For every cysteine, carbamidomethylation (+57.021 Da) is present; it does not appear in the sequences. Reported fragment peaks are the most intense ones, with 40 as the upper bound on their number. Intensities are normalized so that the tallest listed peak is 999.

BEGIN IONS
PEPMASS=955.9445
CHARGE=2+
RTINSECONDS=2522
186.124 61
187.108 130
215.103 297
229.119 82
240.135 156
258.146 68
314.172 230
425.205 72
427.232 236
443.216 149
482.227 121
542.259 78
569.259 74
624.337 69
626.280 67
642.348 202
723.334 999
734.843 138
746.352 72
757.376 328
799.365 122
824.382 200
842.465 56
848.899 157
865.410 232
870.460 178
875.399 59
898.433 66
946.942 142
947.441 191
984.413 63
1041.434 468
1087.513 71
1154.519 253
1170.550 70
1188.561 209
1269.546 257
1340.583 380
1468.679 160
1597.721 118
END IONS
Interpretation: DVVEKADIGCTPGSGKDY
Confidence: 99%
Close rivals: nothing close
Modified residues: only the fixed ones
Error: +0.9 ppm
Annotated peaks: y7 723.334, y10 1041.434, y13 1340.583, b7 757.376, b2 215.103, y12 1269.546, y11 1154.519, int PGSGK 427.232, b17^2 865.410, b3 314.172, b11 1188.561, b6 642.348, y8 824.382, prec-NH3^2 947.441, b8 870.460, y14 1468.679, y16^2 848.899, int EK-H2O 240.135, b4 443.216, prec-H2O^2 946.942, y14^2 734.843, a2 187.108, y15^2 799.365, y4 482.227, y15 1597.721, int VE 229.119, int PGSGKD 542.259, y5 569.259, y3 425.205, b10 1087.513, b11-H2O 1170.550, b6-H2O 624.337, int EK 258.146, y6 626.280, y17^2 898.433, y9 984.413, int GK 186.124, a8 842.465

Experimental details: Organism: Homo sapiens. Sample conditions: method: Orbitrap Fusion Lumos, chymotrypsin digest, EThcD. Protease for the digest: chymotrypsin. The method of fragmentation was HCD.